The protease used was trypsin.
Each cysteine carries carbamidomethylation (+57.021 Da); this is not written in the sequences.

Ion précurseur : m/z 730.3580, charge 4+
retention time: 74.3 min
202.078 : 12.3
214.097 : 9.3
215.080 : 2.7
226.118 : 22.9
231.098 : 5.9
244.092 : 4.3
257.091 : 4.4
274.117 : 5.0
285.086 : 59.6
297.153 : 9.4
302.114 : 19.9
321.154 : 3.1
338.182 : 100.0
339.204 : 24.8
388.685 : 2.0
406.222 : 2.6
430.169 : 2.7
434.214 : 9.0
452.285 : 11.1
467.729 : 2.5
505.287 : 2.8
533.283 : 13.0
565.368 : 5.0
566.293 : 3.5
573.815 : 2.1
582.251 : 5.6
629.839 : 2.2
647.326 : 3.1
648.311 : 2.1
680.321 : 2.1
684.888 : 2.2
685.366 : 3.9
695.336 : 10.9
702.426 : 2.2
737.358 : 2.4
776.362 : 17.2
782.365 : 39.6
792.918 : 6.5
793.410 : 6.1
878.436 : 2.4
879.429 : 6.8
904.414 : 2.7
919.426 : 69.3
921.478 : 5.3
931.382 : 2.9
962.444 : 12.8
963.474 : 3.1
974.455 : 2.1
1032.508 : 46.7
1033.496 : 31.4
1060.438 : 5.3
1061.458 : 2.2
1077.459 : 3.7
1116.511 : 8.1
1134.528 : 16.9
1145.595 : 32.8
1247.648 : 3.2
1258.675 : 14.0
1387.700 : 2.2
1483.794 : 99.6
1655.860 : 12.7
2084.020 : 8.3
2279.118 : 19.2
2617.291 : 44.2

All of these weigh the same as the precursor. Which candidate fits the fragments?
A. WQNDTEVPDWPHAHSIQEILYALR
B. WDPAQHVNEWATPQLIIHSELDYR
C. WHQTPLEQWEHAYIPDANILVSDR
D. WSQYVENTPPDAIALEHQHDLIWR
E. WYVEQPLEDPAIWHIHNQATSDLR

It is B, WDPAQHVNEWATPQLIIHSELDYR. Matched b and y ions: 0 for A, 16 for B, 1 for C, 1 for D and 0 for E.

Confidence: near certain, 99%
Interpreted peaks:
338.182	y2
566.293	y4
695.336	y5
782.365	y6
919.426	y7
1032.508	y8
1145.595	y9
1258.675	y10
629.839	y10++
1483.794	y12
792.918	y13++
1655.860	y14
921.478	y15++
2617.291	y22
302.114	b2
1077.459	b9
321.154	y2-NH3
685.366	y11-NH3++
1060.438	b9-NH3
274.117	a2
226.118	internal PQ
244.092	internal NE
297.153	internal PAQ
339.204	internal PQL
430.169	internal NEW
434.214	internal PAQH
452.285	internal PQLI
533.283	internal PAQHV
565.368	internal PQLII
647.326	internal PAQHVN
702.426	internal PQLIIH